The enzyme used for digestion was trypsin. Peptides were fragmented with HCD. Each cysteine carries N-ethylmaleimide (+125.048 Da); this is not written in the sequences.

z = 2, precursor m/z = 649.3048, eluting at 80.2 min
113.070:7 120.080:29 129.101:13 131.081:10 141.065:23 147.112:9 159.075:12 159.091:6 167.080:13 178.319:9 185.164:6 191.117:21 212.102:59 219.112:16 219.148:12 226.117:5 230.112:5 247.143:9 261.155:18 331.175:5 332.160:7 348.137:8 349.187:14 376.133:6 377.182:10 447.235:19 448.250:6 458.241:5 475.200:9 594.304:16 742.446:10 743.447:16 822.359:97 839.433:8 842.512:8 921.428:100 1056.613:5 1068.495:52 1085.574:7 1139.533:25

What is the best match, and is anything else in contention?
1. GTAFVCFWNK	near certain

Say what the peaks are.
147.112: y1+, 261.155: y2+, 447.235: y3+, 594.304: y4+, 822.359: y5+, 921.428: y6+, 1068.495: y7+, 1139.533: y8+, 159.075: b2+, 230.112: b3+, 377.182: b4+, 129.101: y1-H2O+, 141.065: b2-H2O+, 212.102: b3-H2O+, 458.241: b5-H2O+, 131.081: a2+, 349.187: a4+, 191.117: internal AF-CO, 219.112: internal AF, 219.148: internal FV-CO, 247.143: internal FV, 348.137: internal CF-CO, 376.133: internal CF, 475.200: internal FVC, 120.080: imm F, 159.091: imm W

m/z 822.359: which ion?
m/z: 822.359 | Ion: y5+ | Description: the last 5 residues (CFWNK), charge 1+

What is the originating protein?
BY PROTMAP: gi|342320658|gb|EGU12597.1| Ribosomal processing [Rhodotorula glutinis ATCC 204091] (FGENESH: predicted gene_1.172, A0A0K3CB04, Rhodotorula toruloides), residues 670 to 679; number of other genes with the same peptide: 2.